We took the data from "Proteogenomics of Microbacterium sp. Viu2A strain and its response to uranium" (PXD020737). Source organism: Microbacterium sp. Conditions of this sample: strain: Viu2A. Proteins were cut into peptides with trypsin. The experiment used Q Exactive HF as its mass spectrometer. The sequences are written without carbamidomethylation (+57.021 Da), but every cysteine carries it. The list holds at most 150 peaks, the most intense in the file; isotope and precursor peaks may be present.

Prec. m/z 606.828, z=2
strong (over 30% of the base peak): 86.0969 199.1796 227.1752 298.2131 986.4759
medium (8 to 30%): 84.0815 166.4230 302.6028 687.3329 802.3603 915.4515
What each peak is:
86.0969 Imm-L/I
227.1752 b2+
986.4759 y9+
199.1796 a2+
298.2131 b3+
687.3329 y6+
915.4515 y8+
802.3603 y7+
Proposed sequence: ILALDNGFHGR, 90%
Molecular formula: C54H85N17O15
Calculated monoisotopic mass: 1211.6411 Da
Cleavages seen: 4 of 10
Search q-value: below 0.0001
Residues the ladder does not order: N6-R11